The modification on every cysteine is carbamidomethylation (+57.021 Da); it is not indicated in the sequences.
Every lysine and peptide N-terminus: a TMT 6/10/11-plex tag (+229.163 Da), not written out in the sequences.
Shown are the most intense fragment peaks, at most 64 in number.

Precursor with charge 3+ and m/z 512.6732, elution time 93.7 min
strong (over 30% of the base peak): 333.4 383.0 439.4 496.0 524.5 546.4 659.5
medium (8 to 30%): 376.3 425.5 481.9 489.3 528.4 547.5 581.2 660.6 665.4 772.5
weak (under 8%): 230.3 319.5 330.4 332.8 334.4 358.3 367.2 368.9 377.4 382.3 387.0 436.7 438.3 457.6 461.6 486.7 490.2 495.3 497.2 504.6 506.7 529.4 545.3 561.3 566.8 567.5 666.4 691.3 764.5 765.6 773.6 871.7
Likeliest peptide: QVAHVILGLK
Confidence: high, 99%
Mass error: +0.8 ppm
Explained intensity: 88%
Backbone bonds with an ion: 6 of 9
Protein match: DNA helicase (PAPYR_892, A0ABQ8UX00)
Residues: 1408-1417
Neutral mass: 1534.998 Da
Order not fixed by the main ion series: Q1-H4
Assigned peaks:
333.4 b4^2+
376.3 y1
377.4 y1 M+1
383.0 b5^2+
439.4 b6^2+
489.3 y2
490.2 y2 M+1
496.0 b7^2+
506.7 parent-H2O^3+
524.5 b8^2+
528.4 b3 or y3-H2O
546.4 y3
547.5 y3 M+1
581.2 b9^2+
659.5 y4
660.6 y4 M+1
665.4 b4
666.4 b4 M+1
764.5 b5
765.6 b5 M+1
772.5 y5
773.6 y5 M+1

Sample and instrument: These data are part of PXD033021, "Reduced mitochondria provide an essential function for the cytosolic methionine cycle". Species sampled: Paratrimastix pyriformis. Recorded for this sample: material: cells; tmt channels: differential centrifugation subcellular fractions (LOPIT). Proteins were cut into peptides with trypsin. Fragmentation was carried out by CID, with Orbitrap Fusion as the instrument. Fragment masses are of low resolution, good to about 0.5 m/z.